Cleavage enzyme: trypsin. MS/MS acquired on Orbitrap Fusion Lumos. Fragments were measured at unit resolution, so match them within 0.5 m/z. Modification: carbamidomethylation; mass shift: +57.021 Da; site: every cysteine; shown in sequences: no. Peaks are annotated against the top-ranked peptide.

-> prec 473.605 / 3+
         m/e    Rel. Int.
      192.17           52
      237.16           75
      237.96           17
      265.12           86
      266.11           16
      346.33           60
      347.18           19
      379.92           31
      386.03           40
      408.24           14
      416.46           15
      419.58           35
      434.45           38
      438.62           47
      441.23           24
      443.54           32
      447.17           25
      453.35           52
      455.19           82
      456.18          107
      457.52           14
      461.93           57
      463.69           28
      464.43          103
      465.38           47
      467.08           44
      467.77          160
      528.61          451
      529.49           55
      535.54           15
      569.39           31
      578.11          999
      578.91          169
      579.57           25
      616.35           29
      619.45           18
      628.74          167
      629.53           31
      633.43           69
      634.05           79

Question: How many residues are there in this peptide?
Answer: 13 amino acid residues.

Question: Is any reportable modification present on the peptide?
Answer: No reportable modification.

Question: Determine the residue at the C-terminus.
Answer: R, that is, arginine.

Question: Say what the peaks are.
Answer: 237.16 is a(2), 265.12 is b(2), 434.45 is y(8)++, 467.77 is p-H2O+++, 528.61 is y(10)++, 578.11 is y(11)++, 579.57 is b(11)++, 628.74 is y(12)++

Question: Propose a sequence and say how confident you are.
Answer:
1) YTVTSPIAVKPSR - 0.99